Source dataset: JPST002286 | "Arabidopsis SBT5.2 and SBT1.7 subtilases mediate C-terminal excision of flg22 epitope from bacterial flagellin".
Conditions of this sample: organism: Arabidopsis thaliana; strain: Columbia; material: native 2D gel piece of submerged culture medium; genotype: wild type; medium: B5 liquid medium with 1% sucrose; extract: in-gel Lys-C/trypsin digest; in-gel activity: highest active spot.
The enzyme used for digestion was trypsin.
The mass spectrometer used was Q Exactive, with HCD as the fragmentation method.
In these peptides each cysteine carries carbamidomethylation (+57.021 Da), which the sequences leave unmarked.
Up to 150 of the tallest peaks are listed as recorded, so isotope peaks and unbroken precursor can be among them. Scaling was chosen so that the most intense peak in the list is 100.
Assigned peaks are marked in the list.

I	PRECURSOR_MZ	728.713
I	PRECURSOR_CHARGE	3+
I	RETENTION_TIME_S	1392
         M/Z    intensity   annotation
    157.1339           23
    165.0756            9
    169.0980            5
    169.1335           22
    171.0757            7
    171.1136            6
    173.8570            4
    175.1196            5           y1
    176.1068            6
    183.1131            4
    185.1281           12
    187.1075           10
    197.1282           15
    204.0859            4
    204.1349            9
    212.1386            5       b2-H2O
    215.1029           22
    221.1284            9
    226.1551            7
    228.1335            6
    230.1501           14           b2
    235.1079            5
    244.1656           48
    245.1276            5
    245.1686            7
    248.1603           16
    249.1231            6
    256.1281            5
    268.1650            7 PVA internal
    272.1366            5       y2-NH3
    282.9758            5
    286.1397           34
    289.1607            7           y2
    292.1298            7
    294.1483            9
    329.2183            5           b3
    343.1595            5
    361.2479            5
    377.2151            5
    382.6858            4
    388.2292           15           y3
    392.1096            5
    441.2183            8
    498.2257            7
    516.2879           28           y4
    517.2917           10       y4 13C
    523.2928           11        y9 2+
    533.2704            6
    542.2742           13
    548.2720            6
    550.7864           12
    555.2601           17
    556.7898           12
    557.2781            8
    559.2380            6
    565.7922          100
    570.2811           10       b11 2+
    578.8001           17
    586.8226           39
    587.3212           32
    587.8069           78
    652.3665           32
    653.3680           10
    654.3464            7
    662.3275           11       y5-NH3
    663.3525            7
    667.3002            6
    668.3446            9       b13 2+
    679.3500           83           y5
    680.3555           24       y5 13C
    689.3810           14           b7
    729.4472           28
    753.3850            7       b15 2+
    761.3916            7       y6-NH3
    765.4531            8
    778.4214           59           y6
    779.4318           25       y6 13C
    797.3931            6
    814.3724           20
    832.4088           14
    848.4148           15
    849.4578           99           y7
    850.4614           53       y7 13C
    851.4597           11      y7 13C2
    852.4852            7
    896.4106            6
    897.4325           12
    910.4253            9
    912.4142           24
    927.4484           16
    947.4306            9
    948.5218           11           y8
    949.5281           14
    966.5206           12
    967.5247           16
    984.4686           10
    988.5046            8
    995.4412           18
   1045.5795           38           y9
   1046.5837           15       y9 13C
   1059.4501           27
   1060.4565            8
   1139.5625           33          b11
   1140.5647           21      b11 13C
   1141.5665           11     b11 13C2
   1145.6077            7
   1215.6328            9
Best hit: TKVSSSVFSTDPVAVYQVNR
Confidence: high
Modified residues: none; Formula: C96H154N26O32; Calculated mass: 2183.1222 Da; Intensity explained: 38%; Bonds covered: 12 of 19; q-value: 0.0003; Precursor neutral mass: 2183.117 Da; Order not shown by the fragments: T1-K2, S4-V7, F8-D11